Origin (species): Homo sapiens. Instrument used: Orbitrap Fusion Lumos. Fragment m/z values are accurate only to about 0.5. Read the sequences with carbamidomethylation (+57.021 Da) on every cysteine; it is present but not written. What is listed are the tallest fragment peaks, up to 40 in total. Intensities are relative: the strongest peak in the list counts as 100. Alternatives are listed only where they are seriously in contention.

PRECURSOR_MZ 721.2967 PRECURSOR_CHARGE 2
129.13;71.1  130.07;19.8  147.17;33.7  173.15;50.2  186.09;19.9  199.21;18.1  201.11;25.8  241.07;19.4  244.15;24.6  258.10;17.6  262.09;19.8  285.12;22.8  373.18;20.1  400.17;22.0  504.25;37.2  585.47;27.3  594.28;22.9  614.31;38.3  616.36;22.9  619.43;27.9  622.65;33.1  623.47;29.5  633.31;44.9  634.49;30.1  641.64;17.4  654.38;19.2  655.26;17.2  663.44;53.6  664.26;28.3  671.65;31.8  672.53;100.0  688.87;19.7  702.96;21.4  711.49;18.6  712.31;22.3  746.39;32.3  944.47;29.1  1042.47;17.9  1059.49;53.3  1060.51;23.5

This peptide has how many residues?
Residue count: 12.

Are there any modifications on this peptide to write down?
Yes, specifically phosphorylation on S5.

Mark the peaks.
147.17 = y_1+; 262.09 = y_2+; 504.25 = y_4+; 633.31 = y_5+; 746.39 = y_6+; 1042.47 = y_8+; 285.12 = b_3+; 400.17 = b_4+; 244.15 = y_2-H2O+; 373.18 = y_3-NH3+; 616.36 = y_5-NH3+; 944.47 = y_8-H3PO4+; 1059.49 = y_9-H3PO4+; 594.28 = y_10-H3PO4++; 711.49 = b_7-H3PO4+; 129.13 = a_2+; 672.53 = prec-H3PO4++; 712.31 = prec-H2O++; 1060.51 = y_9-H3PO4+ iso1

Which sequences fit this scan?
VGQDS(ph)ELENQDK
Confidence in the match: 0.99

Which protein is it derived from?
Cytoplasmic dynein 1 intermediate chain 1 (DYNC1I1, O14576), residues 193 to 204.